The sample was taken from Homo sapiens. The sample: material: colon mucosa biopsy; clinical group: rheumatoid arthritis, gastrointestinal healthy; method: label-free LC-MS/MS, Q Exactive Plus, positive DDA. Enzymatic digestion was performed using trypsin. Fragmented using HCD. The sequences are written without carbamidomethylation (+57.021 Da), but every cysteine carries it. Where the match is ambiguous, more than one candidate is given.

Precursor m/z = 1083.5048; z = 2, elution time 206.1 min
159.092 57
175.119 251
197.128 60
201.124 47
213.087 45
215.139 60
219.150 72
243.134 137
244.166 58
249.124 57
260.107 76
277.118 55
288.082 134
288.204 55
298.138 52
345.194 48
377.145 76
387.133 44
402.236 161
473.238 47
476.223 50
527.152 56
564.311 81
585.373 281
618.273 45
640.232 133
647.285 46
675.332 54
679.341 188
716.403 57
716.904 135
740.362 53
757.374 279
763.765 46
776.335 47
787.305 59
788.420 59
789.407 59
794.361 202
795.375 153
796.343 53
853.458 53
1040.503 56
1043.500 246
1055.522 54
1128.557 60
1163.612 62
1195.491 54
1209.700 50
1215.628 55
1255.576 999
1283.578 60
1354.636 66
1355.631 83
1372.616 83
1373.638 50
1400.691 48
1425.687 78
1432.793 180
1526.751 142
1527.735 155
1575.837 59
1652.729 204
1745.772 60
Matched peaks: 175.119 y1+ +R | 1043.500 y8+ | 1255.576 y10+ +PD | 1354.636 y11+ +V | 1425.687 y12+ +A | 1526.751 y13+ +T | 476.223 b4+ | 1527.735 b13-H2O+ | 219.150 a2+ | 377.145 internal-FND | 1355.631 y11+ 13C
Call: VFNDYTAVPDLYFENAMR selected as M+1
Certainty: 0.90
PTMs: none
Elemental formula: C99H141N23O30S
Intensity explained: 33%
Backbone bonds with an ion: 7 of 17
Taxon: Homo sapiens
Stretches of unproven order: V1-D4, P9-D10, L11-M17